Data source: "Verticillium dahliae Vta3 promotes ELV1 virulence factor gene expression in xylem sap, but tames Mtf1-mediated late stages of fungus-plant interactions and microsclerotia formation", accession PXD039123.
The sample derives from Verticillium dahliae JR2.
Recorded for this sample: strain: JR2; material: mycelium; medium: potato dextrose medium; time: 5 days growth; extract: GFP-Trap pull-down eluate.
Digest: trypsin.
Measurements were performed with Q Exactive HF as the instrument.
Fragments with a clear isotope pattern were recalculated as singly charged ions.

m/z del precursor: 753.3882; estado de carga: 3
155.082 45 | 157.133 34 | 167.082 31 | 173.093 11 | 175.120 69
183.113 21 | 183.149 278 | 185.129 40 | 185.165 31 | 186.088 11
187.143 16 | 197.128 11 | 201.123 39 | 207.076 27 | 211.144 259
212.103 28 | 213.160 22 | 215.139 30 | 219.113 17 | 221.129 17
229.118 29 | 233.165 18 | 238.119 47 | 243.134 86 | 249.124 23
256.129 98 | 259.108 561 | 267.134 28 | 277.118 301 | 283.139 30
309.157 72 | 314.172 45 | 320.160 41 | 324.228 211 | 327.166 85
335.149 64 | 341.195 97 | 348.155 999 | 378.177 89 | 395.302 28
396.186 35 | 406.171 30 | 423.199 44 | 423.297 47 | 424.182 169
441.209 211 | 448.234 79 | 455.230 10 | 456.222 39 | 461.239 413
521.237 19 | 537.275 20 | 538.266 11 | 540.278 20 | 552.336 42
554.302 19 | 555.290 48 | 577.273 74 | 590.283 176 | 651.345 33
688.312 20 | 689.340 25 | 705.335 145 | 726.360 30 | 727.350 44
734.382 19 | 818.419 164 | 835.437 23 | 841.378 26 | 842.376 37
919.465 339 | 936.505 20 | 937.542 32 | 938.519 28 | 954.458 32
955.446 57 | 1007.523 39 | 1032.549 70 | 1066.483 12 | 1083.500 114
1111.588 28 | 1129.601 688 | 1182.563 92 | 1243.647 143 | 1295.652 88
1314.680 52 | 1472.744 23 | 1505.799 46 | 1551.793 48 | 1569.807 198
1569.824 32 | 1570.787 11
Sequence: (ac)-SFAIEVPGTANPLTLQELC(cam)R (confidence 0.99)
Modified residues: acetylation on the N-terminus and carbamidomethylation on C19
Mass error: +0.7 ppm
Matched intensity: 75%
Backbone bonds with an ion: 17 of 19
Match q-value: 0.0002
Explained peaks: 175.120: y1, 335.149: y2, 448.234: y3, 577.273: y4, 705.335: y5, 818.419: y6, 919.465: y7, 1032.549: y8, 1129.601: y9, 1243.647: y10, 1314.680: y11, 1472.744: y13, 1569.807: y14, 277.118: b2, 348.155: b3, 461.239: b4, 590.283: b5, 688.312: y5-NH3, 1111.588: y9-H2O, 1551.793: y14-H2O, 259.108: b2-H2O, 249.124: a2, 320.160: a3, 155.082: internal PG, 157.133: internal AI-CO, 173.093: internal TA, 183.149: internal PL-CO, 185.129: internal AI, 186.088: internal AN, 187.143: internal LT-CO, 197.128: internal VP, 201.123: internal EV-CO, 211.144: internal PL, 212.103: internal NP, 215.139: internal LT, 219.113: internal FA, 229.118: internal EV, 238.119: internal PGT-H2O, 243.134: internal IE, 256.129: internal PGT, 283.139: internal ANP, 314.172: internal AIE, 327.166: internal PGTA, 441.209: internal PGTAN, 538.266: internal PGTANP